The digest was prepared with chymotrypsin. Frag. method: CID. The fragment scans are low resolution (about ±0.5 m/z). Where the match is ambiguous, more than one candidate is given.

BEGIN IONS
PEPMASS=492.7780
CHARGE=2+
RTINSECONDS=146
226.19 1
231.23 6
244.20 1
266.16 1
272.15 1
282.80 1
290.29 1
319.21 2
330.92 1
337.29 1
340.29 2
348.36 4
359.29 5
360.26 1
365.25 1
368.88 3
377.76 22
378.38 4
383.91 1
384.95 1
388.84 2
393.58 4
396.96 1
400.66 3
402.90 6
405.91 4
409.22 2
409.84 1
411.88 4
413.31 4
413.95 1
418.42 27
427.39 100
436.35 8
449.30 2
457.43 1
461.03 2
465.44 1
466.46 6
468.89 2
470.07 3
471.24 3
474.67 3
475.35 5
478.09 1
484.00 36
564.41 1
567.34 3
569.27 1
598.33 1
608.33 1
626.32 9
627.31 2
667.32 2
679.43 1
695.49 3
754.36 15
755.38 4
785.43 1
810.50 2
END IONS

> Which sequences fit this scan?
SSDKAHKVL
P(correct): 99%

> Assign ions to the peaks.
231.23 → y2
348.36 → y6 2+
359.29 → y3
360.26 → y3 iso1
377.76 → b7 2+
405.91 → y7 2+
418.42 → b8-H2O 2+ or b4
427.39 → b8 2+
484.00 → prec-H2O 2+
567.34 → y5
626.32 → b6
627.31 → b6 iso1
695.49 → y6
754.36 → b7
755.38 → b7 iso1

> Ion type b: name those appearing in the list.
b6, b7 and b8.